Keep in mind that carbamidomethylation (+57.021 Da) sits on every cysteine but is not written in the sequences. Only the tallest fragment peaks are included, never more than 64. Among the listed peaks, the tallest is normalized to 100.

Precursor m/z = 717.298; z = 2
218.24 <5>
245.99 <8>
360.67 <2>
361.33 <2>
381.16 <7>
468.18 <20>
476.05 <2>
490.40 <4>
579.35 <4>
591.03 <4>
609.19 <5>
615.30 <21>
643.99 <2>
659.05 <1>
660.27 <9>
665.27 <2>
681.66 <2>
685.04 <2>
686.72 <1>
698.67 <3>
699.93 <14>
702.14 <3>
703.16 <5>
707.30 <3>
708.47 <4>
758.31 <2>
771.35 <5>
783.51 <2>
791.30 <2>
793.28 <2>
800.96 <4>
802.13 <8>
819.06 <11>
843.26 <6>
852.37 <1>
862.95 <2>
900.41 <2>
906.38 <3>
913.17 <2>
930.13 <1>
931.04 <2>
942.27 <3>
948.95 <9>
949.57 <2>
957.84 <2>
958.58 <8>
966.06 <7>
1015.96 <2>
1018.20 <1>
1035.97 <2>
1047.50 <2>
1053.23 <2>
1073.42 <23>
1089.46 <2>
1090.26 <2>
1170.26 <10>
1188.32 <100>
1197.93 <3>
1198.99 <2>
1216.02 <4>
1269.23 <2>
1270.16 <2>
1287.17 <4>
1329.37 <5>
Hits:
- NMDDDEVFSYAK	99%
Calculated monoisotopic mass: 1432.5817 Da | Bond coverage: 9 of 11 | Measured neutral mass: 1432.581 Da
Peak annotations:
* 218.24 = y2
* 245.99 = b2
* 381.16 = y3
* 468.18 = y4
* 476.05 = b4
* 591.03 = b5
* 615.30 = y5
* 660.27 = y11 2+
* 702.14 = b6-H2O
* 703.16 = b6-NH3
* 802.13 = b7-NH3
* 819.06 = b7
* 843.26 = y7
* 966.06 = b8
* 1053.23 = b9
* 1073.42 = y9
* 1170.26 = y10-H2O
* 1188.32 = y10

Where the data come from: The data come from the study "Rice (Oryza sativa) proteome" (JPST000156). Sample: Oryza sativa. Shotgun proteogenomics of undifferentiated cultured rice cells to build a proteome database that maps peptides to the rice genome and finds novel gene features. Tryptic digests were analysed unfractionated or after strong cation exchange or isoelectric focusing fractionation. Recorded for this sample: material: undifferentiated cultured cells; extract: tryptic digest; fraction: SCX fraction 1. enzyme=trypsin. Acquired on LTQ Orbitrap. Expect fragment mass errors of up to 0.5 m/z.